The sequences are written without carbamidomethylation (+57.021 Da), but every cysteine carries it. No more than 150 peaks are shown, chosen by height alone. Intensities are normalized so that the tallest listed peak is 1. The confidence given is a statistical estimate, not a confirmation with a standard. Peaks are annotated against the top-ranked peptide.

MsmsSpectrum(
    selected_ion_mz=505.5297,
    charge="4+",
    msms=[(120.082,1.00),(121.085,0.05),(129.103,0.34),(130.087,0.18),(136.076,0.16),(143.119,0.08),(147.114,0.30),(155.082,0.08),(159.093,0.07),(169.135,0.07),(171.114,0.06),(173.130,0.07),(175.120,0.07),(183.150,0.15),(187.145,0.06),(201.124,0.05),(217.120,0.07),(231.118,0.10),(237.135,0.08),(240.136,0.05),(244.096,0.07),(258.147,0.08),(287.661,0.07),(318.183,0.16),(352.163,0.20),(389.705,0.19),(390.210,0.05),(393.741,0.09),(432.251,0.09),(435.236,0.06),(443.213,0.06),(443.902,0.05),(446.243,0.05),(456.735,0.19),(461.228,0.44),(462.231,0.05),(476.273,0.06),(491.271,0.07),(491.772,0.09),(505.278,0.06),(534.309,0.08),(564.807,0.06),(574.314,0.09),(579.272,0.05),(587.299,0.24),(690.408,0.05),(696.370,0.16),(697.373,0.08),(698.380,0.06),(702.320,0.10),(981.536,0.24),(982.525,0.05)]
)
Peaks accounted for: 147.114 is y1 | 476.273 is y4 | 690.408 is y6 | 981.536 is y9 | 491.271 is y9^2 | 564.807 is y10^2 | 237.135 is b2 | 461.228 is b4 | 231.118 is b4^2 | 574.314 is b5 | 287.661 is b5^2 | 389.705 is b7^2 | 446.243 is b8^2 | 443.902 is b12^3 | 129.103 is y1-18 | 130.087 is y1-17 | 258.147 is y2-18 | 443.213 is b4-18 | 143.119 is int GL-28 | 155.082 is int PG | 171.114 is int GL | 173.130 is int TV-28 | 201.124 is int TV | 318.183 is int LFG | 120.082 is imm(F) | 121.085 is imm(F) 13C | 390.210 is b7^2 13C | 462.231 is b4 13C | 491.772 is y9^2 13C
Hits:
- HVSHLFGLFPGHTITVEK (confidence 99%)
Modified residues: none | Elemental formula: C95H143N25O24 | Precursor error: +7.9 ppm | Intensity explained: 65% | Backbone bonds with an ion: 9 of 17 | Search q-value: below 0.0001

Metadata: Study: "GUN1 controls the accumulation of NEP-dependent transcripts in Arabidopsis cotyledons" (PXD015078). Organism of origin: Arabidopsis thaliana. Proteins were proteolysed with trypsin. The instrument in this experiment was Q Exactive.